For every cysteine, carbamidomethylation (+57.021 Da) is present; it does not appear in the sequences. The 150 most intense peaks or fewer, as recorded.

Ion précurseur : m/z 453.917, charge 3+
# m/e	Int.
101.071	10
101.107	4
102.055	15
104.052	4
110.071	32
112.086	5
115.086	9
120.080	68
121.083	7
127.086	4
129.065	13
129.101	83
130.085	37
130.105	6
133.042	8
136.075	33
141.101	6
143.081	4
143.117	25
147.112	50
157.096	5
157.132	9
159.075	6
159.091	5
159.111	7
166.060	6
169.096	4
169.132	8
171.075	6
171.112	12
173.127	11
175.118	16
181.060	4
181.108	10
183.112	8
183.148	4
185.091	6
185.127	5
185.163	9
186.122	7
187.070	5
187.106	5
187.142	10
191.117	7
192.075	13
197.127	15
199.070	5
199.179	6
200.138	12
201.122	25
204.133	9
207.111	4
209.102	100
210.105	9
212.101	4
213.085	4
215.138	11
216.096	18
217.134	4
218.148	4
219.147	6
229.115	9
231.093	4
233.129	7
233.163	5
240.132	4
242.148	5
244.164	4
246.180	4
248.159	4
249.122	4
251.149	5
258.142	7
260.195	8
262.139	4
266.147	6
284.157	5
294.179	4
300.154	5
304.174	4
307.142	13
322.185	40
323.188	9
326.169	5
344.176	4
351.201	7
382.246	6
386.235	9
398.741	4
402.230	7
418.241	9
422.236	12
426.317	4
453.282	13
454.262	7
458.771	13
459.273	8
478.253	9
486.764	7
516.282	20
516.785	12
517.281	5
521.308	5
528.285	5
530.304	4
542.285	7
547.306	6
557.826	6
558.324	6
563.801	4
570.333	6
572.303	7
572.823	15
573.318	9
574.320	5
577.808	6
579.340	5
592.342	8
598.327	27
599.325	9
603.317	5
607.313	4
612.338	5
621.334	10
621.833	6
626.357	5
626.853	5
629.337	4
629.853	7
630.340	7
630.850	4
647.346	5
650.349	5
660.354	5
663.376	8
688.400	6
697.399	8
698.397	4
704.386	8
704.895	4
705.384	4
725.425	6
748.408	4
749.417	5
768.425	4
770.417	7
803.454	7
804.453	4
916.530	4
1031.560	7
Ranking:
- TNIDIVRQICK [99%]
Mods: only the fixed ones
Elemental formula: C57H102N18O18S
Theoretical neutral mass: 1358.7340 Da
Intensity explained: 26%
Bonds covered: 8 of 10
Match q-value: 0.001
Residues the ladder does not order: R7-I9
Peaks accounted for: 101.071 imm(Q), 101.107 imm(K), 112.086 imm(R-NH3), 129.101 y1-H2O, 130.085 y1-NH3, 130.105 y1-H2O isotope, 133.042 imm(C(cam)), 147.112 y1, 199.070 b2-NH3, 216.096 b2, 307.142 y2, 344.176 y5-NH3++, 402.230 y6++, 458.771 y7++, 459.273 y7++ isotope, 516.282 y8++, 516.785 y8++ isotope, 572.823 y9++, 607.313 b10++, 621.334 y10-NH3++, 621.833 y10-NH3++ isotope, 629.853 y10++, 704.386 y5, 705.384 y5 isotope, 803.454 y6, 804.453 y6 isotope, 916.530 y7, 1031.560 y8

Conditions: The protease used was trypsin. Note that the data were acquired on Q Exactive Plus with HCD fragmentation.